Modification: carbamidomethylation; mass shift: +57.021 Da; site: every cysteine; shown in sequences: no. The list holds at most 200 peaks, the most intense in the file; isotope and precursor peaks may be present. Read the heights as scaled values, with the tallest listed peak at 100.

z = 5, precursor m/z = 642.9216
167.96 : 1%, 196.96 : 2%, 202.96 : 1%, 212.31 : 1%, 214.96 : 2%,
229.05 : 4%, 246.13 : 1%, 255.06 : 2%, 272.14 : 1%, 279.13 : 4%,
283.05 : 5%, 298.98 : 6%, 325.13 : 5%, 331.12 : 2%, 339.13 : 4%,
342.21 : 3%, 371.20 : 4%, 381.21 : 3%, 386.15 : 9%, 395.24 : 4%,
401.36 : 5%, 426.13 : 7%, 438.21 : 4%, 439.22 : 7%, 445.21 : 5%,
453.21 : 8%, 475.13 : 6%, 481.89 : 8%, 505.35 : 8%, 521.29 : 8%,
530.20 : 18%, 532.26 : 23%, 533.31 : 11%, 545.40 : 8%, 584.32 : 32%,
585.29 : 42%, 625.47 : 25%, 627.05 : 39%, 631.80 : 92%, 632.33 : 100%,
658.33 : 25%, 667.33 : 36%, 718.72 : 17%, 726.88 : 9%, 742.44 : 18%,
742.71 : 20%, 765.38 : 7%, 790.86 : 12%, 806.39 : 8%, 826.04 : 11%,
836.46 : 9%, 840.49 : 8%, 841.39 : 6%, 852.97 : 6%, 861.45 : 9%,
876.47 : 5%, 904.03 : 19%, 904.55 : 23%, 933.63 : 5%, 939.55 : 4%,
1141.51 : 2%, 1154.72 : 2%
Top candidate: GAVASLMAAVSTLLQHAGAGAAGDGTGAGSGAGEQAK
Conf.: probable
Calculated monoisotopic mass: 3209.5735 Da; Precursor error: -0.6 ppm; Share of listed intensity explained: 36%; Bonds covered: 10 of 36; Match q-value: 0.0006; Source protein: Chaperone protein DnaK (dnaK, A0A1E7YMD0); Neutral mass: 3209.572 Da
Fragment matches: 475.13 y4, 532.26 y5, 438.21 y10(2+), 631.80 y15(2+), 667.33 y16(2+), 861.45 y30(3+), 298.98 b4, 386.15 b5, 530.20 b12(2+), 904.03 b20(2+), 939.55 b21(2+), 585.29 y6-H2O, 1154.72 b13-H2O, 533.31 y5+i

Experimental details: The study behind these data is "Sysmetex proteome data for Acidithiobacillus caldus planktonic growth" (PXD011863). This one is from Acidithiobacillus caldus. Conditions of this sample: material: planktonic cells. The enzyme used for digestion was trypsin. Instrument used: LTQ Orbitrap Elite. Fragment m/z values are accurate only to about 0.5.